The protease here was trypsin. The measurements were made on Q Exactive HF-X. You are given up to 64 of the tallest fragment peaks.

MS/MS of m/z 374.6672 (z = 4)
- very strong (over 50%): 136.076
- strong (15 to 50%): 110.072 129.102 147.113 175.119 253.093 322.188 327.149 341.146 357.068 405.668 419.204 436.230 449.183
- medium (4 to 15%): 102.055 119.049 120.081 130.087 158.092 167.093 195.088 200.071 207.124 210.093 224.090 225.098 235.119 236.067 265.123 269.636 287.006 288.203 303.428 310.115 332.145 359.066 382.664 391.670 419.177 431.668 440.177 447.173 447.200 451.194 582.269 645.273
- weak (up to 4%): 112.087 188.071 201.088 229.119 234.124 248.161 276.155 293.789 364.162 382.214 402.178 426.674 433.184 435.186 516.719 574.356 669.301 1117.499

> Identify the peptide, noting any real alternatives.
DHGHPHESYNFR
P(correct): 99%

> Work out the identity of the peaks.
imm E = 102.055, imm H = 110.072, imm R-NH3 = 112.087, imm F = 120.081, imm Y = 136.076, y1-NH3 = 158.092, int. HG-CO = 167.093, y1 = 175.119, int. HG = 195.088, int. HP-CO = 207.124, b4++ = 224.090, a2 = 225.098, int. HP = 235.119, b2 = 253.093, b3 = 310.115, y2 = 322.188, int. HGH = 332.145, b6++ = 341.146, int. PHE = 364.162, b7++ = 405.668, a4 = 419.177, y3-NH3 = 419.204, y3 = 436.230, b8-H2O++ = 440.177, b4 = 447.173, b8++ = 449.183, int. PHES = 451.194, y4-NH3 = 582.269, y5-NH3 = 669.301

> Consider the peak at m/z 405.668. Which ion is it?
Assignment for m/z 405.668: b7++, i.e. the first 7 residues (DHGHPHE), charge 2+.

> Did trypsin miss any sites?
Count: 0.